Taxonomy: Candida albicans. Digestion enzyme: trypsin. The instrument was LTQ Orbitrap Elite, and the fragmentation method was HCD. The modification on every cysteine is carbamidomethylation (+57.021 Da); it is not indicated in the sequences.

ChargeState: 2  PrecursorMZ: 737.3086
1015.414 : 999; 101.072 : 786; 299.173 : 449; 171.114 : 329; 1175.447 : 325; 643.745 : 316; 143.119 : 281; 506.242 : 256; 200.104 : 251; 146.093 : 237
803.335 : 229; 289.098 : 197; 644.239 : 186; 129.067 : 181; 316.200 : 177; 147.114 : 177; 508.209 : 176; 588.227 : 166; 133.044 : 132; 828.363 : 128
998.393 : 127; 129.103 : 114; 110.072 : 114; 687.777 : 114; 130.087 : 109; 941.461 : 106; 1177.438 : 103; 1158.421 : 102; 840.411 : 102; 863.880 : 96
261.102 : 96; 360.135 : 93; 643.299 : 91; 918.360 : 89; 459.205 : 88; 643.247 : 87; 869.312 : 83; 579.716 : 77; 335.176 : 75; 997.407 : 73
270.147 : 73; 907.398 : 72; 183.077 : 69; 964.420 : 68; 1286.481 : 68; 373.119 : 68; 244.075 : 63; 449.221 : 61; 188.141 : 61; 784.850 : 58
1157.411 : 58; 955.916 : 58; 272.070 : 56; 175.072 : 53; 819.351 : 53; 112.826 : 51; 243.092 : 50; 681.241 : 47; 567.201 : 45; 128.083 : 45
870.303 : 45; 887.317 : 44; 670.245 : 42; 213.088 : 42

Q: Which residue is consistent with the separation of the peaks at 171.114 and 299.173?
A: They sit 128.059 apart, and that matches glutamine (Q) (residue mass 128.059).

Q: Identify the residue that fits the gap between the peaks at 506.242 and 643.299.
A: Observed difference: 137.057. Matching residue: histidine (H). Residue mass: 137.059.

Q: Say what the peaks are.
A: [(147.114, "y(1)"), (335.176, "y(3)"), (449.221, "y(4)"), (506.242, "y(5)"), (643.299, "y(6)"), (803.335, "y(7)"), (918.360, "y(8)"), (1015.414, "y(9)"), (508.209, "y(9)^2+"), (1175.447, "y(10)"), (588.227, "y(10)^2+"), (687.777, "y(12)^2+"), (171.114, "b(2)"), (299.173, "b(3)"), (459.205, "b(4)"), (129.103, "y(1)-H2O"), (130.087, "y(1)-NH3"), (997.407, "y(9)-H2O"), (998.393, "y(9)-NH3"), (1158.421, "y(10)-NH3"), (579.716, "y(10)-NH3^2+"), (1286.481, "y(11)-NH3"), (643.247, "y(11)-H2O^2+"), (643.745, "y(11)-NH3^2+"), (143.119, "a(2)"), (200.104, "internal AQ"), (213.088, "internal PD"), (261.102, "internal QC-CO"), (289.098, "internal QC"), (360.135, "internal AQC"), (373.119, "internal CPD"), (567.201, "internal PDCHG"), (681.241, "internal PDCHGN"), (101.072, "imm. Q"), (110.072, "imm. H"), (133.044, "imm. C(cam)")]

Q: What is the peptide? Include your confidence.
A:
1. VAQCPDCHGNGMK: very high

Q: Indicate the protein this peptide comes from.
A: Type I HSP40 co-chaperone (YDJ1, A0A1D8PSQ3), residues 151 to 163.